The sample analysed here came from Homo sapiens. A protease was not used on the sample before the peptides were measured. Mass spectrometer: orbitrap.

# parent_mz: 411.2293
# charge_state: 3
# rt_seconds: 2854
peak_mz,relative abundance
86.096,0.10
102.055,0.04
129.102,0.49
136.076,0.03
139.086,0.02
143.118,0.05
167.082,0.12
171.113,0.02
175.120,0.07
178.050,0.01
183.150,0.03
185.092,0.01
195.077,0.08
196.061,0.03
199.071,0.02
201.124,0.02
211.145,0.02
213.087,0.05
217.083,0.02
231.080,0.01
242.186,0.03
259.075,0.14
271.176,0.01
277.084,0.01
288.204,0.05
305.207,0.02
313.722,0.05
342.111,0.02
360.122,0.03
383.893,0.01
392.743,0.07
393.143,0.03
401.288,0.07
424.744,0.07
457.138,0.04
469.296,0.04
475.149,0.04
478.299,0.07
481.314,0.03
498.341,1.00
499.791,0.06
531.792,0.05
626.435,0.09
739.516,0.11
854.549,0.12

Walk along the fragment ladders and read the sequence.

At charge 3+, a precursor m/z of 411.2293 gives a neutral mass of 1230.666 Da.

From the C-terminus, the y series, with water plus one proton (19.018) as its origin:
y1 175.120: +156.102 = R
y2 288.204: +113.084 = L/I
y3 401.288: +113.084 = L/I
y4 498.341: +97.053 = P
y5 626.435: +128.094 = K
y6 739.516: +113.081 = L/I
y7 854.549: +115.033 = D
Step from the final y ion to the whole peptide (MH+): 377.12 = a gap that this step does not resolve

The steps fix {377.12}DLKPLLR, where a mass stands for residues that they leave open. Each L may be isoleucine.

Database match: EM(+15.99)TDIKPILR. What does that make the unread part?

377.12 Da is EM(+15.99)T, whose residues add up to 377.126.
The whole peptide comes to 1230.664 Da, against 1230.666 measured.

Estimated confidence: 99%
Interpreted peaks: imm(L/I) at 86.10, a1 at 102.06, y1 at 175.12, int. PI-CO at 183.15, int. TD-H2O at 199.07, int. PI at 211.15, b2-CH4SO at 213.09, int. TD at 217.08, int. IK at 242.19, b2-H2O at 259.08, y2-NH3 at 271.18, b2 at 277.08, y2 at 288.20, y5-NH3^2 at 305.21, y5^2 at 313.72, b3-H2O at 360.12, y3 at 401.29, y8-H2O^2 at 469.30, b4-H2O at 475.15, y8^2 at 478.30, y4-NH3 at 481.31, y4 at 498.34, y5 at 626.44, y6 at 739.52, y7 at 854.55